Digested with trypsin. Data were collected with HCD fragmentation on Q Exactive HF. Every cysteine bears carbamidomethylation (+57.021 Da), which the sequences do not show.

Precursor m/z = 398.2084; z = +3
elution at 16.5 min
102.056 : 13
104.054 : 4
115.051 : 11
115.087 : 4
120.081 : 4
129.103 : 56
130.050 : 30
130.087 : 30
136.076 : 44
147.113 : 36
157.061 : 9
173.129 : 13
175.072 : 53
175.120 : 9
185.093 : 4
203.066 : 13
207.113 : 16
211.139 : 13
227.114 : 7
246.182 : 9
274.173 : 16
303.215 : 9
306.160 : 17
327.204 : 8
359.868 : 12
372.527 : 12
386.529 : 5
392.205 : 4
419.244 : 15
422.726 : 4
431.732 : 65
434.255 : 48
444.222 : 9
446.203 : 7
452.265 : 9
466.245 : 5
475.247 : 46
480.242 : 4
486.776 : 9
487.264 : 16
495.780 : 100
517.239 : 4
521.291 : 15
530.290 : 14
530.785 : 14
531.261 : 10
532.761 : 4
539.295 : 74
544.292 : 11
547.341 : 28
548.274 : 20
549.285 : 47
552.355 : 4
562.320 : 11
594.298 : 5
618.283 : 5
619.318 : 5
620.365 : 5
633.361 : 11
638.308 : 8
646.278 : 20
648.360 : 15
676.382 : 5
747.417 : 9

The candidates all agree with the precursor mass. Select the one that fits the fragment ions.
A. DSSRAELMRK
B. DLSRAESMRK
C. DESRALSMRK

It is A, DSSRAELMRK. Series b and y, matched ions: 14 for A, 5 for B and 5 for C.

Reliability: very strong
Peak assignments:
m/z 102.06: Imm-E
m/z 104.05: Imm-M
m/z 129.10: y1-H2O+
m/z 130.09: y1-NH3+
m/z 147.11: y1+
m/z 175.07: a2+
m/z 203.07: b2+
m/z 274.17: y4++
m/z 303.22: y2+
m/z 359.87: y9+++
m/z 392.21: precursor-H2O+++
m/z 434.26: y3+
m/z 444.22: int SRAE
m/z 446.20: b4+
m/z 452.27: y7++
m/z 486.78: y8-H2O++
m/z 487.26: y8-NH3++
m/z 495.78: y8++
m/z 517.24: b5+
m/z 530.29: y9-H2O++
m/z 530.79: y9-NH3++
m/z 539.30: y9++
m/z 547.34: y4+
m/z 618.28: a6+
m/z 646.28: b6+
m/z 676.38: y5+
m/z 747.42: y6+